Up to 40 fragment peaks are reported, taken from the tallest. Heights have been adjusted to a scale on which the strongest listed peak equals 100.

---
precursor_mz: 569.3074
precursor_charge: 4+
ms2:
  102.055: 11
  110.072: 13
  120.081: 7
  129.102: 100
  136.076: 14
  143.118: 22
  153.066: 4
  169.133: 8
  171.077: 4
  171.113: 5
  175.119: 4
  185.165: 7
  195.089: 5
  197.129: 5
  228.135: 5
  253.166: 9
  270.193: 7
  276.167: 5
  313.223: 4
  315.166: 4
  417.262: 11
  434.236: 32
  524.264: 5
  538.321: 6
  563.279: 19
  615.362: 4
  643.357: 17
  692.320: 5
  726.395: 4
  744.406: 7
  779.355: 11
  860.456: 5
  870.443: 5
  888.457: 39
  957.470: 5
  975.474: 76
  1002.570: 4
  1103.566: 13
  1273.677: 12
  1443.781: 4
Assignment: IRFPETSGIGIKPVSEEGTSR[+14.0157] - toss-up / IRFPETSGIGIKPVSEE[+14.0157]GTSR - long shot
Identified fragments (best match):
276.167  y2
434.236  y4
563.279  y5
692.320  y6
779.355  y7
975.474  y9
1103.566  y10
1273.677  y12
1443.781  y14
270.193  b2
417.262  b3
643.357  b5
744.406  b6
888.457  b8
957.470  y9-18
253.166  b2-17
726.395  b6-18
870.443  b8-18
615.362  a5
143.118  internal GI-28
169.133  internal PV-28
171.113  internal GI
197.129  internal PV
228.135  internal GIG
315.166  internal SGIG
102.055  Imm-E
120.081  Imm-F

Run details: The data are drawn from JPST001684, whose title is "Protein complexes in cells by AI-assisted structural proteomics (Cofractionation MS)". The origin of the sample is Bacillus subtilis subsp. subtilis str. 168. The sample: strain: 168. Protein cleavage by trypsin. Mass spectrometer used: Q Exactive.